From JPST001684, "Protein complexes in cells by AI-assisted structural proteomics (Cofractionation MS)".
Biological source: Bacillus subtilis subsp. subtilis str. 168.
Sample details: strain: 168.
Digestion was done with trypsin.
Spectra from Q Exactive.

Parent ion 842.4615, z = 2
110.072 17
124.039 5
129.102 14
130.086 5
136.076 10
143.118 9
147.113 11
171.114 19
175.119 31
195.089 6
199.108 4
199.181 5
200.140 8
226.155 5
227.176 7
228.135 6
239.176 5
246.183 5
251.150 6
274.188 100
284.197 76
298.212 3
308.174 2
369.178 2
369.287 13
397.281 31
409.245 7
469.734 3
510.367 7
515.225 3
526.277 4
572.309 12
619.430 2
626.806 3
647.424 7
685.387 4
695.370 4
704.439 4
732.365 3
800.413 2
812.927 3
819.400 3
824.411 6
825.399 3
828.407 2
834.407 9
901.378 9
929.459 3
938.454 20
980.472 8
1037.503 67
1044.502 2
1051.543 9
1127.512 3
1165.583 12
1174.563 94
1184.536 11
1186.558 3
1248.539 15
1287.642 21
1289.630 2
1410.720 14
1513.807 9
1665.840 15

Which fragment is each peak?
y1: 175.119
y2: 274.188
y7: 732.365
y9: 980.472
y10: 1037.503
y11: 1174.563
y12: 1287.642
y14: 1513.807
b2: 171.114
b3: 284.197
b4: 397.281
b5: 510.367
b6: 647.424
b7: 704.439
a2: 143.118
a4: 369.287
a6: 619.430
int(HG): 195.089
int(LL-CO): 199.181
int(LL): 227.176
int(LH): 251.150
int(LHG): 308.174
imm H: 110.072

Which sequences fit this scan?
AVLLLHGFTGNTADVR
Confidence: 0.99

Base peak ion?
m/z 274.188: y2, the last 2 residues (VR), charge 1+.

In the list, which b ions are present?
b2, b3, b4, b5, b6 and b7.

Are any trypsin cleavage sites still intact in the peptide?
Count: 0.